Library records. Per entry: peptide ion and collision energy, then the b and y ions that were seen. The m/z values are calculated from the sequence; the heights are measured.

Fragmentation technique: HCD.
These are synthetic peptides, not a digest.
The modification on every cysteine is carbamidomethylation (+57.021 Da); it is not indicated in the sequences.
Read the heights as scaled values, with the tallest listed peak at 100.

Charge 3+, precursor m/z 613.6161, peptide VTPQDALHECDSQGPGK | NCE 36
147.113 43 y_1+ / 201.123 84 b_2+ / 204.134 24 y_2+
301.187 78 y_3+ / 358.208 100 y_4+ / 557.733 44 y_10++
573.299 57 y_6+ / 649.793 15 y_12++ / 677.291 6 b_12++
688.326 24 y_7+ / 707.307 57 y_13++ / 771.336 27 y_14++
819.862 46 y_15++ / 848.357 56 y_8+ / 977.399 63 y_9+
1114.458 50 y_10+ / 1227.542 7 y_11+

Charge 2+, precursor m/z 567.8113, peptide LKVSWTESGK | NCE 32
147.113 5 y_1+ / 204.134 6 y_2+ / 242.186 48 b_2+
291.166 26 y_3+ / 341.255 27 b_3+ / 354.172 1 y_6++
358.211 1 b_6++ / 397.688 1 y_7++ / 420.209 10 y_4+
428.287 2 b_4+ / 447.222 1 y_8++ / 511.269 44 y_9++
521.257 21 y_5+ / 614.366 1 b_5+ / 707.336 16 y_6+
715.414 1 b_6+ / 794.368 67 y_7+ / 844.456 1 b_7+
893.436 100 y_8+ / 931.488 1 b_8+ / 988.510 1 b_9+
1021.531 4 y_9+

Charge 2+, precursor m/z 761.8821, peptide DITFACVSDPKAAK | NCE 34
147.113 10 y_1+ / 218.150 7 y_2+ / 229.118 38 b_2+
289.187 15 y_3+ / 330.166 34 b_3+ / 408.235 1 y_8++
417.282 3 y_4+ / 477.234 4 b_4+ / 488.250 7 y_9++
514.335 100 y_5+ / 523.769 5 y_10++ / 548.271 6 b_5+
597.303 3 y_11++ / 629.362 5 y_6+ / 647.827 4 y_12++
704.369 1 y_13++ / 708.302 1 b_6+ / 716.394 22 y_7+
807.371 1 b_7+ / 815.462 14 y_8+ / 975.493 20 y_9+
1046.530 21 y_10+ / 1193.598 7 y_11+ / 1294.646 3 y_12+
1305.614 1 b_12+